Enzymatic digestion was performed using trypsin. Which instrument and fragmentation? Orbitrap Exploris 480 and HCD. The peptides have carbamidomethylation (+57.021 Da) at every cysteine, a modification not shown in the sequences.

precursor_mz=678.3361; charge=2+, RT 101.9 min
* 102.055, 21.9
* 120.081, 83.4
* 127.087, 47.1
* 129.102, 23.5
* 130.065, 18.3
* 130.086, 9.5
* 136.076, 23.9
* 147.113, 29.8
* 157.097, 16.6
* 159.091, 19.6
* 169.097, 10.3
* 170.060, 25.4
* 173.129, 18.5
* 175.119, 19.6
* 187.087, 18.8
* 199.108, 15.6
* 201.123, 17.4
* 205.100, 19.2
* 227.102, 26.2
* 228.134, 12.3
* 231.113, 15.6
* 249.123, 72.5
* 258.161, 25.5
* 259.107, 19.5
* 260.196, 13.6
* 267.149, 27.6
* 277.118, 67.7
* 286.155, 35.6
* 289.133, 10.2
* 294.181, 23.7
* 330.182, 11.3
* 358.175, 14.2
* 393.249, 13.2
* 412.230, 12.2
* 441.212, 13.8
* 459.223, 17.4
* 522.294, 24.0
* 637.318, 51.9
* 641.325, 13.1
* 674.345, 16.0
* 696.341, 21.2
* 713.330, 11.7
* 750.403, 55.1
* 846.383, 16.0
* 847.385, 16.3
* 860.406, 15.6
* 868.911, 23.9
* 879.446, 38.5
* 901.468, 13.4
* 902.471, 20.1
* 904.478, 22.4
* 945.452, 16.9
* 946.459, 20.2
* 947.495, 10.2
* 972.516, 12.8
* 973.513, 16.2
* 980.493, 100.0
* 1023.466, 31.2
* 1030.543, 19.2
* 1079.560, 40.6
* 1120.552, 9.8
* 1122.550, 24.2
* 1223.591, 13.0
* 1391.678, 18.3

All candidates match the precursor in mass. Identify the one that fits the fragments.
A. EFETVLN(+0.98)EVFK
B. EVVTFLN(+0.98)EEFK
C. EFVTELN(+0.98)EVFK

EFVTELN(+0.98)EVFK, choice C.

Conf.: 99%
Ion assignments:
- 980.493: y(8)
- 120.081: F immonium
- 249.123: a(2)
- 277.118: b(2)
- 750.403: y(6)
- 637.318: y(5)
- 1079.560: y(9)
- 879.446: y(7)
- 147.113: y(1)
- 522.294: y(4)
- 294.181: y(2)
- 129.102: y(1)-H2O
- 102.055: a(1)
- 259.107: b(2)-H2O
- 173.129: int(VT-CO)
- 201.123: int(VT)
- 459.223: b(4)-H2O
- 358.175: b(3)-H2O
- 393.249: y(3)
- 130.086: y(1)-NH3